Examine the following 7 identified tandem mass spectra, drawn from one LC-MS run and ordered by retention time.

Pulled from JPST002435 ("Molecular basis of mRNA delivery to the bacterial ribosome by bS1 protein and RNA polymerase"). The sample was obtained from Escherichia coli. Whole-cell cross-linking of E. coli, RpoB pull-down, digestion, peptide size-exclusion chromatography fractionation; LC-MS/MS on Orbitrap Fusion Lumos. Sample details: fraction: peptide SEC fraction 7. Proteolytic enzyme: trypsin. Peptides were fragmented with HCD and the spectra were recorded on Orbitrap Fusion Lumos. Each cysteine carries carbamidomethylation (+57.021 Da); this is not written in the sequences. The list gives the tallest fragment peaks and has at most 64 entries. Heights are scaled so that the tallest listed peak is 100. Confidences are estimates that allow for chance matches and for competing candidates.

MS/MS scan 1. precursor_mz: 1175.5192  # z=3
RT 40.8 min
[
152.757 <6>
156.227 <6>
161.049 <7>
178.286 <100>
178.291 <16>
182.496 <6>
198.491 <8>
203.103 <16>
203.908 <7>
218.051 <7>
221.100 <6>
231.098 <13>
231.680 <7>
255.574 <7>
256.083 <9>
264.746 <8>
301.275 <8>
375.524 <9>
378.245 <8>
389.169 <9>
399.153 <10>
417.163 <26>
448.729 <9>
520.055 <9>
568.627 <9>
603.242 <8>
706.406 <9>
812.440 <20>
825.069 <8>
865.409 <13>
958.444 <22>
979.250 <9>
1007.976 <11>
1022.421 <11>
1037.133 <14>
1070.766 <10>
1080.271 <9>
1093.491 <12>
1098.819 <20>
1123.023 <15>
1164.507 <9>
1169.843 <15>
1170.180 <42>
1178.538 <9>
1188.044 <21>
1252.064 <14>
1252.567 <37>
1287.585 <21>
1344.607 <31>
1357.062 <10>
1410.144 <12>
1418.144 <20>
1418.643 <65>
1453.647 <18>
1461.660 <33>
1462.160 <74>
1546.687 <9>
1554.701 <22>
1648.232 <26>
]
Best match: TEGEWSFNAEETEVADSEENKNTDQHLATSR (0.90)
Source protein: Type I restriction enzyme EcoKI methylase subunit (hsdM, P08957) | Residues the ladder does not order: T1-E2, G3-E4, T12-E13, A15-D16, S17-D24, Q25-R31
Labelled peaks: a2 203.103 | b2 231.098 | a4 389.169 | b4-18 399.153 | b4 417.163 | b5 603.242 | y7 812.440 | y15^2+ 865.409 | y17^2+ 958.444 | y18^2+ 1007.976 | b9 1022.421 | y29^3+ 1098.819 | y20^2+ 1123.023 | precursor-17^3+ 1169.843 | precursor-17^3+ iso1 1170.180 | y21-18^2+ 1178.538 | y22^2+ 1252.064 | y22^2+ iso1 1252.567 | y23^2+ 1287.585 | y24^2+ 1344.607 | b24^2+ 1357.062 | y25^2+ 1418.144 | y25^2+ iso1 1418.643 | y26^2+ 1461.660 | y26^2+ iso1 1462.160 | y27^2+ 1554.701

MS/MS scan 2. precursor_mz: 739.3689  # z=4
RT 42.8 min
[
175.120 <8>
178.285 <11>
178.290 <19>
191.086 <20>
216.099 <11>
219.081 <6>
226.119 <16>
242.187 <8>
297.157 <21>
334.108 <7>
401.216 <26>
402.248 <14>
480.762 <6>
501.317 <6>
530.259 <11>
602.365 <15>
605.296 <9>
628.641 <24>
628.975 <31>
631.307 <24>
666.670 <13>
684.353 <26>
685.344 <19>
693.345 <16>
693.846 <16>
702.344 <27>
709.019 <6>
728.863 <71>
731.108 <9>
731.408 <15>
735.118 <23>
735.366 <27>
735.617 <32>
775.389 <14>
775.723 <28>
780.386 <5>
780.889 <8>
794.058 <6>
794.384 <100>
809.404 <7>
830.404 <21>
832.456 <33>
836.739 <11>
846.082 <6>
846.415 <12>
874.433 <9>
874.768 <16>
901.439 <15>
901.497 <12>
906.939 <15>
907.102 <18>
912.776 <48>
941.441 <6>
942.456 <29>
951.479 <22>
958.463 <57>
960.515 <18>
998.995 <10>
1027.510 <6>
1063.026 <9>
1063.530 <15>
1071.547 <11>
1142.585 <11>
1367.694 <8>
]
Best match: RLLGSFNHGSMANAMPQALGAQATEPER (0.90)
Source protein: Pyruvate dehydrogenase [ubiquinone] (poxB, P07003) | Residues the ladder does not order: R1-N13, P16-Q17, P26-E27
Labelled peaks: y1 175.120 | SM-28 internal 191.086 | SM internal 219.081 | PQ internal 226.119 | PQA internal 297.157 | y3 401.216 | y4 530.259 | b18^3+ 628.641 | b18^3+ iso1 628.975 | y5 631.307 | y13^2+ 684.353 | b20^3+ 685.344 | b13^2+ 693.345 | b13^2+ iso1 693.846 | y6 702.344 | b21^3+ 709.019 | b14^2+ 728.863 | precursor-17^4+ 735.118 | precursor-17^4+ iso1 735.366 | precursor-17^4+ iso2 735.617 | b23^3+ 775.389 | b23^3+ iso1 775.723 | b15^2+ 794.384 | y7 830.404 | y8 901.439 | b17^2+ 906.939 | y9-17 941.441 | b18^2+ 942.456 | y9 958.463 | b19^2+ 998.995 | b20^2+ 1027.510 | b21^2+ 1063.026 | b21^2+ iso1 1063.530 | y10 1071.547 | y11 1142.585 | y13 1367.694

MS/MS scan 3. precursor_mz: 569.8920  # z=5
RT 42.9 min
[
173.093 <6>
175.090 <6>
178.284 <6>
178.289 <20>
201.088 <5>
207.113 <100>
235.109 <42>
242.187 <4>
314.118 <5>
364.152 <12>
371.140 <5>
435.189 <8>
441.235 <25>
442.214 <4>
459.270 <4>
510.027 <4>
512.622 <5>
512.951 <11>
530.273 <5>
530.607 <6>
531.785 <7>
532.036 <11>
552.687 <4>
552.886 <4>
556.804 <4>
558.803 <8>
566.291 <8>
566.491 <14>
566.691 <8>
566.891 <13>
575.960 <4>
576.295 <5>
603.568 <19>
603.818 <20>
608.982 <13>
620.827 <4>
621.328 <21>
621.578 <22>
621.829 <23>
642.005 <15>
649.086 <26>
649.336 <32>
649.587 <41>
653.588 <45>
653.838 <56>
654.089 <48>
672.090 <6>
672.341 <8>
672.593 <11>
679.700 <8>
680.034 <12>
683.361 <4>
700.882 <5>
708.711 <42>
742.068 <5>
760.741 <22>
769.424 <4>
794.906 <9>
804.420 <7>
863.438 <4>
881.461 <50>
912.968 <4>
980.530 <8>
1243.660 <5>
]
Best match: SFEAMGVSLVVHPHNPYVPTSHANVR (0.99)
Source protein: Oxygen-dependent coproporphyrinogen-III oxidase (hemF, Q8XBI4) | Residues the ladder does not order: S1-F2, G6-V7, P13-N15, P16-Y17, P19-T20, S21-H22, A23-R26
Labelled peaks: EA-28 internal 173.093 | EA internal 201.088 | a2 207.113 | b2 235.109 | b3 364.152 | b4 435.189 | y8^2+ 441.235 | y4 459.270 | y14^3+ 530.273 | y14^3+ iso1 530.607 | precursor-18^5+ 566.291 | precursor-17^5+ 566.491 | precursor-17^5+ iso1 566.691 | precursor-17^5+ iso2 566.891 | y15^3+ 575.960 | y15^3+ iso1 576.295 | y16^3+ 608.982 | y11^2+ 620.827 | y17^3+ 642.005 | y18^3+ 679.700 | y18^3+ iso1 680.034 | y6 683.361 | y19^3+ 708.711 | y21^3+ 760.741 | y14^2+ 794.906 | y22^3+ 804.420 | y15^2+ 863.438 | y8 881.461 | y16^2+ 912.968 | y9 980.530

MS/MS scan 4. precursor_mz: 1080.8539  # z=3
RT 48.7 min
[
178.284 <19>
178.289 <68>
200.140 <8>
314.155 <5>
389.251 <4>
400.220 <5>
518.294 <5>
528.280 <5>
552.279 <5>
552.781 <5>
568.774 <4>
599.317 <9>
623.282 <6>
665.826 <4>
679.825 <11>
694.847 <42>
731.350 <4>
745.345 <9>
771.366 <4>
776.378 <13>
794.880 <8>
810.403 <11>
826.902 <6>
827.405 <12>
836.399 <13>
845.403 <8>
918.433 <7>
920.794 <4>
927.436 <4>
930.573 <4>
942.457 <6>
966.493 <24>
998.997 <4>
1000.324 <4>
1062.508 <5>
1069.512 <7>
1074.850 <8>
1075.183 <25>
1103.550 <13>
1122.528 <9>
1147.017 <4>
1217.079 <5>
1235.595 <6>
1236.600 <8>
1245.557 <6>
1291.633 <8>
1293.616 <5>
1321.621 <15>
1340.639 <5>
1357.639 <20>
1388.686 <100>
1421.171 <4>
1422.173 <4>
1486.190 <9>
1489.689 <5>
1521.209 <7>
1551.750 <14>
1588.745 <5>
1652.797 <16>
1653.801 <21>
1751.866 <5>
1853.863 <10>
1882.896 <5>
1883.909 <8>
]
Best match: AKAEQAGDNLSCIMVTYPSTHGVYEETIR (0.99)
Source protein: Glycine dehydrogenase (decarboxylating) (gcvP, Q8XD33) | Residues the ladder does not order: A1-K2, A3-E4, G7-D8, N9-C12, S19-T20, G22-V23, Y24-E25, T27-R29
Labelled peaks: b2 200.140 | y3 389.251 | b4 400.220 | y4 518.294 | b5 528.280 | y9^2+ 552.279 | y9^2+ iso1 552.781 | b6 599.317 | b12^2+ 623.282 | b13^2+ 679.825 | y12^2+ 694.847 | b14^2+ 745.345 | b8 771.366 | y13^2+ 776.378 | b15^2+ 794.880 | y6 810.403 | y14^2+ 826.902 | y14^2+ iso1 827.405 | b16-18^2+ 836.399 | b16^2+ 845.403 | y8 966.493 | b20^2+ 1069.512 | precursor-18^3+ 1074.850 | precursor-17^3+ 1075.183 | y9 1103.550 | y21^2+ 1235.595 | b12 1245.557 | y11 1291.633 | y23^2+ 1321.621 | b13-18 1340.639 | y12 1388.686 | y25^2+ 1421.171 | b14 1489.689 | y27^2+ 1521.209 | y13 1551.750 | b15 1588.745 | y14 1652.797 | y14 iso1 1653.801 | y15 1751.866 | y16 1882.896 | y16 iso1 1883.909

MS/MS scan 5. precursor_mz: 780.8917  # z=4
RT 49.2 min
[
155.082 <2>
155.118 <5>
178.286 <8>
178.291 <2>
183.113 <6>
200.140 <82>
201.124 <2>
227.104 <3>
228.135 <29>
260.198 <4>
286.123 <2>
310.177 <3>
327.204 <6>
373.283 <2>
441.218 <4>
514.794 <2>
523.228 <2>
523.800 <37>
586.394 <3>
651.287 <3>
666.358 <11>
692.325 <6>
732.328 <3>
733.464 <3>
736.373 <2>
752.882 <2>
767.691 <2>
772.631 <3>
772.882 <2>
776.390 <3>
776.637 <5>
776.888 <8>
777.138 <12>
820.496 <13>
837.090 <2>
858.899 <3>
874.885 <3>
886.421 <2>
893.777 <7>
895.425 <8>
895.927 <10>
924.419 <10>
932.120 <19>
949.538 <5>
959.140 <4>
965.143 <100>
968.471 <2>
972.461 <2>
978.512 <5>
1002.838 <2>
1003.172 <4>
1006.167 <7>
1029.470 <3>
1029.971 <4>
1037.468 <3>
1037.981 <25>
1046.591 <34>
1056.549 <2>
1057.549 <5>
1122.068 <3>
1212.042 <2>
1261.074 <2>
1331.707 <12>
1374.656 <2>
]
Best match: TKMYKNIVDGNHQMEPGMPESFNVLLK (0.90)
Source protein: DNA-directed RNA polymerase subunit beta (rpoB, P0A8V4) | Residues the ladder does not order: T1-E15, P16-G17, N23-V24, L26-K27
Labelled peaks: y2 260.198 | PGM internal 286.123 | NIV internal 327.204 | y3 373.283 | y9-18^2+ 514.794 | y9^2+ 523.800 | y5 586.394 | y12^2+ 666.358 | b18^3+ 692.325 | y6 733.464 | b20^3+ 767.691 | precursor-18^4+ 776.390 | precursor-17^4+ 776.637 | precursor-17^4+ iso1 776.888 | precursor-17^4+ iso2 777.138 | y7 820.496 | b15-18^2+ 886.421 | b15^2+ 895.425 | b15^2+ iso1 895.927 | y8 949.538 | b17^2+ 972.461 | b18-17^2+ 1029.470 | b18-17^2+ iso1 1029.971 | b18^2+ 1037.981 | y9 1046.591 | y12 1331.707

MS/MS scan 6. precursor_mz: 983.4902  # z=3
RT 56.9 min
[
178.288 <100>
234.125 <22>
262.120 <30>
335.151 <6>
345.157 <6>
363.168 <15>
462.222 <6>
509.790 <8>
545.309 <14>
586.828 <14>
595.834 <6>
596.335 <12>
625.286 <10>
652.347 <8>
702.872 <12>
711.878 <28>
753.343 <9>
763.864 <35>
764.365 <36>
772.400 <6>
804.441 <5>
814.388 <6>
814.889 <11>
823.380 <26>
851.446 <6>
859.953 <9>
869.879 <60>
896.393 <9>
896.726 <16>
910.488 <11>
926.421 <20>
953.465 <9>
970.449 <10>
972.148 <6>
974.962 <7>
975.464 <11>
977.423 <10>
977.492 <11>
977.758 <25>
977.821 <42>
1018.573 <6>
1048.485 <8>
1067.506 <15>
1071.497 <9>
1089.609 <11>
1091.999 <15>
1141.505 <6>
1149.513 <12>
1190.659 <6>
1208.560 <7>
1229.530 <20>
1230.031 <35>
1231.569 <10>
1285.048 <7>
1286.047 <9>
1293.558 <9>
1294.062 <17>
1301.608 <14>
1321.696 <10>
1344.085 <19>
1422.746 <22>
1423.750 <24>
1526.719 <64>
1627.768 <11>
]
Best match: GAPRPLPDTLATMTPQAYNSIQYDAEK (0.99)
Source protein: Glucans biosynthesis protein D (mdoD, Q8X9V1) | Residues the ladder does not order: G1-D8, T9-L10, P15-Q16, S20-I21, D24-K27
Labelled peaks: QAY internal 363.168 | y4 462.222 | b10^2+ 509.790 | b11^2+ 545.309 | b12-18^2+ 586.828 | b12^2+ 595.834 | y5 625.286 | b13-18^2+ 652.347 | b14-18^2+ 702.872 | b14^2+ 711.878 | y6 753.343 | y13^2+ 763.864 | y13^2+ iso1 764.365 | b8 804.441 | y14^2+ 814.388 | y14^2+ iso1 814.889 | b17-17^2+ 851.446 | b17^2+ 859.953 | y8 953.465 | precursor-18^3+ 977.492 | precursor-17^3+ 977.821 | b10 1018.573 | y9 1067.506 | b11 1089.609 | b12 1190.659 | y11 1301.608 | b13 1321.696 | b14 1422.746 | b14 iso1 1423.750 | y13 1526.719 | y14 1627.768

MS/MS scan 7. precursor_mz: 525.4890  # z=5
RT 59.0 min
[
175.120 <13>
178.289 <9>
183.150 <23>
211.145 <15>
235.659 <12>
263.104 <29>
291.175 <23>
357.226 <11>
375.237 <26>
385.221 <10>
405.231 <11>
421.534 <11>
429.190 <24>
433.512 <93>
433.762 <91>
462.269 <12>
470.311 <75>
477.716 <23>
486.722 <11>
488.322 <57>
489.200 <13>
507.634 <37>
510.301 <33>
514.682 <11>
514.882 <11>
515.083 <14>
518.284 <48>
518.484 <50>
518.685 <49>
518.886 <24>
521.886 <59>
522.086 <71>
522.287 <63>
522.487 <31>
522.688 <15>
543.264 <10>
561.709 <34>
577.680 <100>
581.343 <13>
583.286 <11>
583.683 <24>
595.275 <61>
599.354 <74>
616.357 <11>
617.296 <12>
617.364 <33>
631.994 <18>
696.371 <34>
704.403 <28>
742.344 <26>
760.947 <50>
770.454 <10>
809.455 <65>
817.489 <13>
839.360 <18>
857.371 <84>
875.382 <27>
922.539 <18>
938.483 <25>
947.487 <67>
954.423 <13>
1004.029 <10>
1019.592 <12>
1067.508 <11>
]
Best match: EEKPEFDPILLRPVDDLELTVR (0.90)
Source protein: DNA-directed RNA polymerase subunit alpha (rpoA, P0A7Z6) | Residues the ladder does not order: E1-D7, L10-P13, V14-D16, T20-V21
Labelled peaks: y1 175.120 | PI-28 internal 183.150 | PI internal 211.145 | y4-18^2+ 235.659 | FD internal 263.104 | y3-18 357.226 | y3 375.237 | b7-18^2+ 429.190 | y4-18 470.311 | b8-18^2+ 477.716 | b8^2+ 486.722 | y4 488.322 | PEFD internal 489.200 | precursor-18^5+ 521.886 | precursor-17^5+ 522.086 | b13^3+ 522.287 | b9^2+ 543.264 | y15^3+ 583.683 | b5-18 595.275 | y5-18 599.354 | y5 617.364 | b16^3+ 631.994 | y12-18^2+ 704.403 | b6-18 742.344 | y13-18^2+ 760.947 | y14-18^2+ 817.489 | b7-18 857.371 | b7 875.382 | b16-18^2+ 938.483 | b16^2+ 947.487 | b8-18 954.423 | b17^2+ 1004.029 | b9-18 1067.508